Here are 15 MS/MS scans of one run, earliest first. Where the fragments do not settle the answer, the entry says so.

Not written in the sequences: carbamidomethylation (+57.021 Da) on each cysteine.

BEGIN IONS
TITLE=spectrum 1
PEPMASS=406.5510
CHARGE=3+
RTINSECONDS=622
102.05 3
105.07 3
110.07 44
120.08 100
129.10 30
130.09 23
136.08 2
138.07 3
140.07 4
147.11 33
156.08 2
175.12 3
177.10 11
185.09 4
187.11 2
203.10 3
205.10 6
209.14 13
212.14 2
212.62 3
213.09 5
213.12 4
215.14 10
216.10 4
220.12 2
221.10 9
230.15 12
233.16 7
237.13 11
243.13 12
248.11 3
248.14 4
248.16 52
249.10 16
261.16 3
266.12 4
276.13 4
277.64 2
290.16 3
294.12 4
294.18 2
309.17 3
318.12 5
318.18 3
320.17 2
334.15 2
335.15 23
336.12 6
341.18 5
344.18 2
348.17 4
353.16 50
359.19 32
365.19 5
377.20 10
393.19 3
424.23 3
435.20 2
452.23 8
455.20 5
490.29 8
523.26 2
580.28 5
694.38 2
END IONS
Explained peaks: 147.11: y1, 248.16: y2, 377.20: y3, 490.29: y4, 694.38: y6, 216.10: b2, 353.16: b3, 452.23: b4, 523.26: b5, 580.28: b6, 129.10: y1-H2O, 130.09: y1-NH3, 230.15: y2-H2O, 359.19: y3-H2O, 237.13: y4-NH3++, 424.23: y8-NH3++, 335.15: b3-H2O, 435.20: b4-NH3, 177.10: internal GF-CO, 205.10: internal GF, 215.14: internal LE-CO, 233.16: internal FL-CO, 243.13: internal LE, 261.16: internal FL, 266.12: internal QH, 276.13: internal AGF, 344.18: internal LET, 365.19: internal QHV, 102.05: immonium E, 110.07: immonium H, 120.08: immonium F
Best match: SQHVAGFLETK via the M+1 peak 0.99
Monoisotopic mass: 1215.6248 Da | Bonds covered: 9 of 10 | Source protein: Voltage-dependent anion channel protein 2 (CLF_102045, H2KPI5) | Organism: Clonorchis sinensis | Order taken from the database: S1-Q2

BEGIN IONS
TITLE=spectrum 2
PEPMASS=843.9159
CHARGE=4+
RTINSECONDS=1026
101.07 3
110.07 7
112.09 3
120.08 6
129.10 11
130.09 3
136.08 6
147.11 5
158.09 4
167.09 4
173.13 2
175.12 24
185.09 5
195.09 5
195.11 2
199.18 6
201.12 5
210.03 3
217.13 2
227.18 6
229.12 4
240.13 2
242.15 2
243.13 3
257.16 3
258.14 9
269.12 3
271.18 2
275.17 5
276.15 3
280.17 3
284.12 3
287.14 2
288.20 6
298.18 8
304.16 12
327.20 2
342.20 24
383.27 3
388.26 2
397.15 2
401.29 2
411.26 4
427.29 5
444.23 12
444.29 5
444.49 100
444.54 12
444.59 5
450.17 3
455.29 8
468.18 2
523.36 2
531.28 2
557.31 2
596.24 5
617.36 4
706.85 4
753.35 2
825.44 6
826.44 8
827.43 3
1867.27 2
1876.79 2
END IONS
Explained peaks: 147.11: y1, 276.15: y2, 531.28: y5, 706.85: y13++, 195.09: b2, 397.15: b4, 468.18: b5, 596.24: b6, 753.35: b15++, 129.10: y1-H2O, 130.09: y1-NH3, 258.14: y2-H2O, 229.12: y4-NH3++, 450.17: b5-H2O, 167.09: a2, 101.07: immonium Q, 110.07: immonium H, 120.08: immonium F, 136.08: immonium Y
Best match: GHDSAQPSEKPGSINIPPFPPTAQSHYGPTEK via the M+1 peak 0.80; alternatively GHDSAQPSEKPGSIN(deam)IPPFPPTAQSHYGPTEK 0.10

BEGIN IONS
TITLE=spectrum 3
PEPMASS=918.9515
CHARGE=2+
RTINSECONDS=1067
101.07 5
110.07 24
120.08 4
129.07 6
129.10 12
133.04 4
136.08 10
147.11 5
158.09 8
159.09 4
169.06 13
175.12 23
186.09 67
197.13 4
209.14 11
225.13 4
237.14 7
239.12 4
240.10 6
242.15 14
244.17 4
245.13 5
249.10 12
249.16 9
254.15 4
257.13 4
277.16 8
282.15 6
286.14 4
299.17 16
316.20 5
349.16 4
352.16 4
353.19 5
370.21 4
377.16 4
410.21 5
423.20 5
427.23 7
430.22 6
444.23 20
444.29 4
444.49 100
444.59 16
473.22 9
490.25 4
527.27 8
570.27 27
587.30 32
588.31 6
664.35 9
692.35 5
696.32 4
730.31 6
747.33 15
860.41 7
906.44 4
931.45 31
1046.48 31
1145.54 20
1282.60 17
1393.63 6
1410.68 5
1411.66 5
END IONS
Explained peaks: 175.12: y1, 490.25: y4, 587.30: y5, 747.33: y6, 860.41: y7, 931.45: y8, 1046.48: y9, 1145.54: y10, 1282.60: y11, 186.09: b2, 299.17: b3, 427.23: b4, 692.35: b6, 906.44: b8, 473.22: y4-NH3, 570.27: y5-NH3, 1393.63: y12-NH3, 169.06: b2-NH3, 410.21: b4-NH3, 158.09: a2, 664.35: a6, 242.15: internal QL, 352.16: internal HVD, 370.21: internal QLQ, 101.07: immonium Q, 110.07: immonium H, 133.04: immonium C(cam)
Best match: GQLQQHVDAICPPSMR 0.99
Monoisotopic mass: 1835.8771 Da | Bonds covered: 12 of 15 | Source protein: Dye-decolorizing peroxidase YfeX (CSKR_106515, A0A419PJB7) | Organism: Clonorchis sinensis | Cleavage: one end was not made by the enzyme | Order taken from the database: G1-Q2, P13-M15

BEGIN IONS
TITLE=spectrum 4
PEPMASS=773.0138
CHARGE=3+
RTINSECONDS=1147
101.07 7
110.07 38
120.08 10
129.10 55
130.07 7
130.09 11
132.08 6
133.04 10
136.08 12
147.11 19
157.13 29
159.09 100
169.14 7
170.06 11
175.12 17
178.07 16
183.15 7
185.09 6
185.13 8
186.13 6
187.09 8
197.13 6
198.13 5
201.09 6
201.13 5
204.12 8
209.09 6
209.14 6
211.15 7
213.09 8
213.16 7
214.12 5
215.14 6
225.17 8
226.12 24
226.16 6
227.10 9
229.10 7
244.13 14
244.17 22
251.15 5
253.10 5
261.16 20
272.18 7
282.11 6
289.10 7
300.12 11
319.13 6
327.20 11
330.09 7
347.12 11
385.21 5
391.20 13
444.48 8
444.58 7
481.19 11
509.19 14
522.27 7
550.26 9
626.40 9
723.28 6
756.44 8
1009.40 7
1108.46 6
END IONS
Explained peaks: 147.11: y1, 261.16: y2, 1009.40: y9, 1108.46: y10, 185.13: b2, 129.10: y1-H2O, 130.09: y1-NH3, 244.13: y2-NH3, 187.09: y3-NH3++, 157.13: a2, 282.11: internal PDS-H2O, 300.12: internal PDS, 550.26: internal PDSIH, 101.07: immonium Q, 110.07: immonium H, 133.04: immonium C(cam), 159.09: immonium W
Best match: AIWCQPDSIHVCDGSEAENK via the M+1 peak 0.85; alternatively none of these 0.15
Monoisotopic mass: 2314.9947 Da | Bonds covered: 5 of 19 | Order taken from the database: A1-I2, W3-H10, C12-E18

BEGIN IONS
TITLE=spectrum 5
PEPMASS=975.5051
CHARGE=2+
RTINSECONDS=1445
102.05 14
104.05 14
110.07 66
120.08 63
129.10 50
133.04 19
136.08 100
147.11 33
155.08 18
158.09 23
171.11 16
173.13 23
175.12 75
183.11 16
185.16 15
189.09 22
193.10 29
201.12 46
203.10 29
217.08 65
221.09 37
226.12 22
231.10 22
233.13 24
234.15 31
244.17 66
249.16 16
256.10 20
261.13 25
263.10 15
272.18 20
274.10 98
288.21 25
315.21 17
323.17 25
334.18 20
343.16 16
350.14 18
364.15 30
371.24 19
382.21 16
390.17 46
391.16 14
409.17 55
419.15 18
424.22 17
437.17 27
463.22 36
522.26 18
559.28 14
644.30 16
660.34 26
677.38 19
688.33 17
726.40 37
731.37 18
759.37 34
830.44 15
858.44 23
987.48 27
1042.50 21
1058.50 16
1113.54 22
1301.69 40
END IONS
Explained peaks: 147.11: y1, 244.17: y2, 315.21: y3, 1301.69: y13, 217.08: b2, 274.10: b3, 437.17: b4, 129.10: y1-H2O, 830.44: y16-NH3++, 256.10: b3-H2O, 189.09: a2, 409.17: a4, 226.12: internal PGA, 323.17: internal PPGA, 334.18: internal GYL, 350.14: internal EGY, 424.22: internal PPGAT, 463.22: internal EGYL, 102.05: immonium E, 136.08: immonium Y
Best match: SEGYLVPPGATYTAVEAPK 0.80; alternatively none of these 0.20

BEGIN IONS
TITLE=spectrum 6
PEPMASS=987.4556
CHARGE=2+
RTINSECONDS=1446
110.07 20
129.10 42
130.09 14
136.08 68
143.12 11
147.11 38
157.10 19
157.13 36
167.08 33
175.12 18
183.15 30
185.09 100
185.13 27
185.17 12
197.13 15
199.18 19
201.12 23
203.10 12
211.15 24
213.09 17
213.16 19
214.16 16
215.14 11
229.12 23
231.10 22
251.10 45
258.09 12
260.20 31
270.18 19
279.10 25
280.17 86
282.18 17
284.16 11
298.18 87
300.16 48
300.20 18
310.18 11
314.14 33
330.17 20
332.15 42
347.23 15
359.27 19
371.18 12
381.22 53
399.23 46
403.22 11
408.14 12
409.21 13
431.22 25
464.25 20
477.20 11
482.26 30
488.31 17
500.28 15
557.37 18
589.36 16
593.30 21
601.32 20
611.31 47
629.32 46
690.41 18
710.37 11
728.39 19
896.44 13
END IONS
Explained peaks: nothing assigned
Best match: unassigned

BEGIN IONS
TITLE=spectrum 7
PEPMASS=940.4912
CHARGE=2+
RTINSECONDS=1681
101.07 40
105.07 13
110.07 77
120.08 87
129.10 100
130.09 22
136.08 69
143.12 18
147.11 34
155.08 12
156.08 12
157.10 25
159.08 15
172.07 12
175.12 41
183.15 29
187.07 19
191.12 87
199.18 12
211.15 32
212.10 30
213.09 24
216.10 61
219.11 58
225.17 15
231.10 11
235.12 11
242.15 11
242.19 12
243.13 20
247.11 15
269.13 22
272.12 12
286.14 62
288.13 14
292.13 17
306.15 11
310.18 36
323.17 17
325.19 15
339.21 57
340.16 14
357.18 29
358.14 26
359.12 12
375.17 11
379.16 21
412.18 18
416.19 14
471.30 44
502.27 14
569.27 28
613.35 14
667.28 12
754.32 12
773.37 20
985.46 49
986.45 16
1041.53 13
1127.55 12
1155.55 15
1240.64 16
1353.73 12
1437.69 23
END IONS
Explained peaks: 147.11: y1, 310.18: y2, 1041.53: y8, 219.11: b2, 306.15: b3, 129.10: y1-H2O, 130.09: y1-NH3, 288.13: b3-H2O, 416.19: b4-H2O, 191.12: a2, 339.21: internal PLQ, 379.16: internal SQY, 502.27: internal PLQY, 101.07: immonium Q, 120.08: immonium F, 136.08: immonium Y
Best match: AFSQYLKPLQYTEYK via the M+1 peak 0.35; alternatively AFSQ(deam)YLKPLQYTEYK 0.10; alternatively none of these 0.55

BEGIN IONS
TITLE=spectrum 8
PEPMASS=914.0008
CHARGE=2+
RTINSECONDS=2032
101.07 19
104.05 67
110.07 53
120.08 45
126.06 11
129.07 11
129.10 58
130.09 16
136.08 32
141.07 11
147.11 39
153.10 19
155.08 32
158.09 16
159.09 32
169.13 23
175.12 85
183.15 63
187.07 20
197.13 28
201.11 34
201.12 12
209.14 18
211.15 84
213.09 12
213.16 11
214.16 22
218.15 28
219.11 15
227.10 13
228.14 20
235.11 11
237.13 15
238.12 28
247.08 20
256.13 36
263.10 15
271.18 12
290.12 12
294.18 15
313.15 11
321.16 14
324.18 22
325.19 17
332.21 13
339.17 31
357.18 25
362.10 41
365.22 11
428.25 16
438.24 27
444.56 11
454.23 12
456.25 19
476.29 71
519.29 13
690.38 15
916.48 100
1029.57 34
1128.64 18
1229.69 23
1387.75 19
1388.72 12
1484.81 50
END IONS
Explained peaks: 175.12: y1, 476.29: y4, 690.38: y6, 916.48: y8, 1029.57: y9, 1128.64: y10, 1229.69: y11, 1387.75: y13, 1484.81: y14, 211.15: b2, 158.09: y1-NH3, 271.18: y2-NH3, 324.18: b3-H2O, 183.15: a2, 238.12: internal PGT-H2O, 256.13: internal PGT, 357.18: internal PGTT, 456.25: internal PGTTV, 104.05: immonium M
Best match: LPMPGTTVLPEVDTSLR via the M+1 peak 0.99
Monoisotopic mass: 1824.9655 Da | Bonds covered: 10 of 16 | Order taken from the database: L1-P2, G5-T6, P10-E11, V12-D13, T14-L16

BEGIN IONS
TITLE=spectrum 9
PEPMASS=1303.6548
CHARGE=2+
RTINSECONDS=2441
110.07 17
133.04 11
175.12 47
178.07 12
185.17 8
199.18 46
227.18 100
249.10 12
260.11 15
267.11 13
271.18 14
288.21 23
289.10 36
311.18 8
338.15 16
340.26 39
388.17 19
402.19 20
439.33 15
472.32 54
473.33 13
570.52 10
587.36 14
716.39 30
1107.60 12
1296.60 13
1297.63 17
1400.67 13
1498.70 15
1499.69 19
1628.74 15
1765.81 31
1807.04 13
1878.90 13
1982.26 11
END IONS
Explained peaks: 175.12: y1, 288.21: y2, 472.32: y4, 587.36: y5, 716.39: y6, 1296.60: y12, 1498.70: y14, 227.18: b2, 340.26: b3, 439.33: b4, 1107.60: b9, 271.18: y2-NH3, 199.18: a2, 110.07: immonium H, 133.04: immonium C(cam)
Best match: LLLVCQ(deam)LHEAMYGSGTDEDALIR via the M+1 peak 0.65; alternatively LLLVCQLHEAMYGSGTDEDALIR via the M+2 peak 0.20

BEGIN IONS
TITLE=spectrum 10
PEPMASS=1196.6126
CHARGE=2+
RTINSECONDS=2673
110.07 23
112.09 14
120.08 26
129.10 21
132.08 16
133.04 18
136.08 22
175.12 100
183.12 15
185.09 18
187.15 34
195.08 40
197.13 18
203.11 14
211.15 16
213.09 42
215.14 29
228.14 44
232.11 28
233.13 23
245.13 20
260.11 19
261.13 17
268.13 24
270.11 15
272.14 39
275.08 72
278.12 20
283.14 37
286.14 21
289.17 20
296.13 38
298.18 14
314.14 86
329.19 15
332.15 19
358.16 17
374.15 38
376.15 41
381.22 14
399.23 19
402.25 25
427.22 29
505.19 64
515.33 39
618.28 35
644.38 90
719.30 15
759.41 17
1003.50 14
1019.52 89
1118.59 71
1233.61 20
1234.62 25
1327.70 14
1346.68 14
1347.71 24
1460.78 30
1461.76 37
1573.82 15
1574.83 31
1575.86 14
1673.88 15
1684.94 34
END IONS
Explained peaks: 175.12: y1, 289.17: y2, 402.25: y3, 515.33: y4, 644.38: y5, 759.41: y6, 1019.52: y8, 1118.59: y9, 1233.61: y10, 1346.68: y11, 1461.76: y12, 1574.83: y13, 1673.88: y14, 332.15: b3, 719.30: b6, 272.14: y2-NH3, 213.09: b2-H2O, 314.14: b3-H2O, 427.22: b4-H2O, 203.11: a2, 187.15: internal TI-CO, 197.13: internal VP, 215.14: internal TI, 228.14: internal IN, 232.11: internal CV-CO, 260.11: internal CV, 275.08: internal NC, 329.19: internal TIN, 358.16: internal DEI, 374.15: internal NCV, 376.15: internal PYD, 505.19: internal PYDE, 618.28: internal PYDEI, 112.09: immonium R-NH3, 133.04: immonium C(cam), 136.08: immonium Y, 1234.62: y10 isotope
Best match: ETTINCVIN(deam)LDVPYDEIINR 0.85; alternatively none of these 0.15
Monoisotopic mass: 2391.1628 Da | Bonds covered: 14 of 19 | Order taken from the database: E1-T3, I4-C6, P13-Y14

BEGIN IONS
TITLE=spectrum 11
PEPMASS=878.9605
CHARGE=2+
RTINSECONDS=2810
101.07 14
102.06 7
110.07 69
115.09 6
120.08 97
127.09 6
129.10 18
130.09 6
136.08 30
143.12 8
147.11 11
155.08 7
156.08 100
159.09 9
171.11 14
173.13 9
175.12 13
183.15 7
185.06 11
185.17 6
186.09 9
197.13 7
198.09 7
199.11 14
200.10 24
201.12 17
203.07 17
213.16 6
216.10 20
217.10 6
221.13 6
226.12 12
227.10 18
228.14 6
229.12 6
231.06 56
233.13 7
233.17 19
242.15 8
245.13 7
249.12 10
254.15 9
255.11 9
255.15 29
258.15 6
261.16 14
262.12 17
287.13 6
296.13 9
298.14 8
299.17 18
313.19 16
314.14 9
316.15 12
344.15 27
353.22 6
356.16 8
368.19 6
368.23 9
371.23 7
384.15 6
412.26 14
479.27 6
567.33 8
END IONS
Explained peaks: 156.08: y1, 255.15: y2, 368.23: y3, 567.33: y5, 231.06: b2, 344.15: b3, 479.27: y4-NH3, 203.07: a2, 316.15: a3, 143.12: internal VA-CO, 171.11: internal VA, 173.13: internal SI-CO, 185.17: internal IV-CO, 186.09: internal NA, 198.09: internal NT-H2O, 200.10: internal AQ, 201.12: internal SI, 213.16: internal IV, 216.10: internal NT, 229.12: internal DL, 233.17: internal LF-CO, 242.15: internal QL, 261.16: internal LF, 262.12: internal FN, 287.13: internal TNA, 299.17: internal VAQ, 313.19: internal AQL, 371.23: internal ASIV, 412.26: internal IVAQ, 101.07: immonium Q, 110.07: immonium H, 120.08: immonium F
Best match: DDLFNTNASIVAQLVH 0.60; alternatively none of these 0.40

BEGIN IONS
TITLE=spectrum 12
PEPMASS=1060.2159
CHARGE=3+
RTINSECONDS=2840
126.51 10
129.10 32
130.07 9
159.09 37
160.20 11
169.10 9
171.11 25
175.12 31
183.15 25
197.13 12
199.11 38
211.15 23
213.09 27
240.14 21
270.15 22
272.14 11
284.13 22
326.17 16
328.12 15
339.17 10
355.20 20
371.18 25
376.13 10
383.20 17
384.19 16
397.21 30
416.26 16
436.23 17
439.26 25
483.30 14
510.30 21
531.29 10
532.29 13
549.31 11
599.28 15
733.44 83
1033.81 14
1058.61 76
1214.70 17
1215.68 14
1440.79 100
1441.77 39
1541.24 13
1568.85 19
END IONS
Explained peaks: 175.12: y1, 436.23: y4, 733.44: y7, 1058.61: y10, 1214.70: y12, 1440.79: y14, 199.11: b2, 270.15: b3, 272.14: y3-NH3, 532.29: y5-NH3, 339.17: b4-H2O, 171.11: a2, 169.10: internal PA, 183.15: internal PI-CO, 197.13: internal VP, 211.15: internal PI, 213.09: internal DP, 284.13: internal PEG, 326.17: internal IDP, 328.12: internal DPD, 355.20: internal EKP, 371.18: internal CPI, 376.13: internal SQC, 383.20: internal PEGV, 384.19: internal PASQ, 397.21: internal PIDA, 439.26: internal PIID, 510.30: internal PIDAI, 159.09: immonium W
Best match: TPASQCPIIDPDWEKPEGVPIDAIIFGGR 0.90
Monoisotopic mass: 3177.5805 Da | Bonds covered: 8 of 28 | Cleavage: one end was not made by the enzyme | Order taken from the database: T1-P2, S4-K15, P16-E17, G18-V19, P20-D22, A23-I25, F26-G28

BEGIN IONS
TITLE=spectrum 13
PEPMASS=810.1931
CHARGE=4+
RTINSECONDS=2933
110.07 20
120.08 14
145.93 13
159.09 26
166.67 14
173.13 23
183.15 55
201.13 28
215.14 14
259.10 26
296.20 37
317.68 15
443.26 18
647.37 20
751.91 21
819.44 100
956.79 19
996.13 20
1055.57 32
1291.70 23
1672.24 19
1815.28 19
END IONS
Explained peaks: 819.44: y7, 1055.57: y9, 1291.70: y11, 751.91: y13++, 201.13: b2, 296.20: b3-H2O, 173.13: a2, 215.14: internal TI, 259.10: internal EE, 110.07: immonium H
Best match: VTIVEVEELVPIGELDPNHVHVPGIYVDR 0.60; alternatively none of these 0.40

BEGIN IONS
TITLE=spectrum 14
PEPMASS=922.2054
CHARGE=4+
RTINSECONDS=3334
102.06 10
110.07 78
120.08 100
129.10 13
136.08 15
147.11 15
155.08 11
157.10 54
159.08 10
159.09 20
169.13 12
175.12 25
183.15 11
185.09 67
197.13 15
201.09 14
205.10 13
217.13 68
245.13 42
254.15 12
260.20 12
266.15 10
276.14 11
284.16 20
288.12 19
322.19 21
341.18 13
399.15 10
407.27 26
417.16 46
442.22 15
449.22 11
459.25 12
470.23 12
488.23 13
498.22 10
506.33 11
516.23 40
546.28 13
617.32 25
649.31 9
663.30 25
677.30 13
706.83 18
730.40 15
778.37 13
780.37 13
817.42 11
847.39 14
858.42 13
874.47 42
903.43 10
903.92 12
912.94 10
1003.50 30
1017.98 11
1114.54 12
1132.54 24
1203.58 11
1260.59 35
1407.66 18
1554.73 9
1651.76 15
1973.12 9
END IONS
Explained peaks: 175.12: y1, 322.19: y2, 459.25: y3, 546.28: y4, 617.32: y5, 730.40: y6, 817.42: y7, 874.47: y8, 1003.50: y9, 1132.54: y10, 1203.58: y11, 1260.59: y12, 1407.66: y13, 1554.73: y14, 1651.76: y15, 185.09: b2, 284.16: b3, 341.18: b4, 706.83: b14++, 780.37: b15++, 442.22: y3-NH3, 1114.54: y10-H2O, 266.15: b3-H2O, 903.43: b17-H2O++, 157.10: a2, 159.08: internal TG, 169.13: internal PV-CO, 197.13: internal PV, 201.09: internal AE, 205.10: internal GF, 217.13: internal PF-CO, 245.13: internal PF, 254.15: internal PVG, 276.14: internal FGA, 449.22: internal PFFG, 102.06: immonium E, 110.07: immonium H, 120.08: immonium F, 136.08: immonium Y, 159.09: immonium W
Best match: SPVGSDGFWLTGAHFYTPLPFFGAEEGSLASHFR via the M+1 peak 0.99
Monoisotopic mass: 3683.7474 Da | Bonds covered: 20 of 33 | Source protein: SAM50-like protein CG7639 (CLF_109526, G7YJG3) | Organism: Clonorchis sinensis | Order taken from the database: S1-P2, S5-H14, Y16-L19

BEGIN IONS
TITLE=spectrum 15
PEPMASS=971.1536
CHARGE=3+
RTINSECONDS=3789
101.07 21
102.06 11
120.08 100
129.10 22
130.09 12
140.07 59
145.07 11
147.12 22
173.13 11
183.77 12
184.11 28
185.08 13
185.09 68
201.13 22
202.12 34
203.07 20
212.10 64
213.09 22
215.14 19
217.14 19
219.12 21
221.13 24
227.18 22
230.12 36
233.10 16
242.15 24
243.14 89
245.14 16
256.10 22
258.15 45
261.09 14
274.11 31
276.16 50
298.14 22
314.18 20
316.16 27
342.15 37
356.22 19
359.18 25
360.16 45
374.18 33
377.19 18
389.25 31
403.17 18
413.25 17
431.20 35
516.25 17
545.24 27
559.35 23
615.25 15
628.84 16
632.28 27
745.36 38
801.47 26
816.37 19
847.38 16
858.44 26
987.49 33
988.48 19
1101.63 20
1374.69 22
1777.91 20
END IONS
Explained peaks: 147.12: y1, 276.16: y2, 389.25: y3, 559.35: y5, 801.47: y7, 1101.63: y10, 230.12: b2, 377.19: b3, 129.10: y1-H2O, 130.09: y1-NH3, 258.15: y2-H2O, 212.10: b2-H2O, 213.09: b2-NH3, 359.18: b3-H2O, 360.16: b3-NH3, 431.20: b4-NH3, 545.24: b5-H2O, 632.28: b6-H2O, 745.36: b7-H2O, 858.44: b8-H2O, 987.49: b9-H2O, 988.48: b9-NH3, 101.07: a1, 202.12: a2, 173.13: internal SI-CO, 201.13: internal SI, 203.07: internal DS, 215.14: internal LE-CO, 217.14: internal ML-CO, 219.12: internal FA, 227.18: internal IL, 233.10: internal EM-CO, 242.15: internal LQ, 243.14: internal LE, 245.14: internal ML, 256.10: internal ADS-H2O, 261.09: internal EM, 274.11: internal ADS, 298.14: internal DSI-H2O, 314.18: internal LEA, 316.16: internal DSI, 356.22: internal ILE, 374.18: internal LEM, 413.25: internal LEAV, 102.06: immonium E, 120.08: immonium F
Best match: QTFADSILEMLQCASDDGKLEAVLEK 0.90
Monoisotopic mass: 2910.3991 Da | Bonds covered: 8 of 25 | Source protein: Myoglobin (CSKR_112293, Q8T6J8) | Organism: Clonorchis sinensis | Cleavage: one end was not made by the enzyme | Order taken from the database: Q1-T2, A4-D16, D17-K19, L20-E21, A22-V23

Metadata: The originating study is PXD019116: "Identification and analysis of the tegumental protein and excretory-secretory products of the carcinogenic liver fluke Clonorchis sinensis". Species listed for the study: Rattus norvegicus and Clonorchis sinensis. Proteome characterisation of adult Clonorchis sinensis liver flukes, a carcinogenic parasite, to find excretory-secretory products, tegument proteins and outer surface proteins. Three fractions were each analysed once: 6-h culture supernatant, sequentially extracted tegument, and surface-biotinylated proteins purified by streptavidin. Proteins in urea lysis buffer were acetone precipitated, reduced, alkylated and trypsin digested, then desalted on Strata X SPE. NanoLC (EASY-nLC 1000, C18) coupled to an LTQ Orbitrap Elite, data-dependent top-20 HCD. Recorded for this sample: time: adult stage. The protease here was trypsin. Recorded on LTQ Orbitrap Elite.